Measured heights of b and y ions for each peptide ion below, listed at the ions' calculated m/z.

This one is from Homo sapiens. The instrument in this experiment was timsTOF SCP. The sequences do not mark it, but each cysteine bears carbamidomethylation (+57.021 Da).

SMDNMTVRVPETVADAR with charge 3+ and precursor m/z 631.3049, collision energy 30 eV
246.156	32	y2
334.107	31	b3
361.183	35	y3
429.719	45	y8++
432.220	32	y4
448.150	17	b4
468.207	52	b8++
531.289	17	y5
557.304	37	y10++
579.190	41	b5
606.838	38	y11++
630.789	51	b11++
632.336	100	y6
657.362	49	y12++
722.882	39	y13++
761.379	21	y7
779.904	44	y14++
823.879	54	b15++
837.417	35	y15++
858.432	28	y8
859.398	32	b16++
935.407	19	b8
1034.476	19	b9

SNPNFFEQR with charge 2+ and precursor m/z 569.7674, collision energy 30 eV
303.178	46	y2
413.178	100	b4
432.220	96	y3
560.246	60	b5
579.289	67	y4
707.315	75	b6
726.357	66	y5
840.400	62	y6
937.453	93	y7
1051.496	21	y8

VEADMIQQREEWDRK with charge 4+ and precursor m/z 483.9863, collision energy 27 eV
303.214	28	y2
415.182	79	b4
509.757	84	y7++
546.223	45	b5
573.786	70	y8++
637.815	67	y9++
694.357	73	y10++
733.363	64	y5
759.878	72	y11++
817.391	83	y12++
852.910	100	y13++

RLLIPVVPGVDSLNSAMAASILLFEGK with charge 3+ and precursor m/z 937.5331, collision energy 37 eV
204.134	100	y2
270.192	56	b2
333.177	75	y3
473.316	65	b9++
480.245	49	y4
496.361	50	b4
692.482	18	b6
706.413	47	y6
791.550	50	b7
816.478	89	b16++
819.497	30	y7
881.998	58	b17++
906.529	6	y8
977.567	63	y9
1010.525	59	y20++
1179.644	39	y11
1337.713	41	y13

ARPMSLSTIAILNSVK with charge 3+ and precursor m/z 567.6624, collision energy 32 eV
447.256	81	y4
456.239	76	b4
543.271	35	b5
560.340	30	y5
656.355	98	b6
673.424	100	y6
743.387	44	b7
744.461	70	y7
844.435	43	b8
857.545	55	y8
958.593	50	y9

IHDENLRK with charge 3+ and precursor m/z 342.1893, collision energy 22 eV
251.150	56	b2
366.177	29	b3
387.709	60	y6++
416.298	39	y3
456.238	100	y7++
495.220	42	b4
530.341	21	y4
659.383	29	y5
774.410	29	y6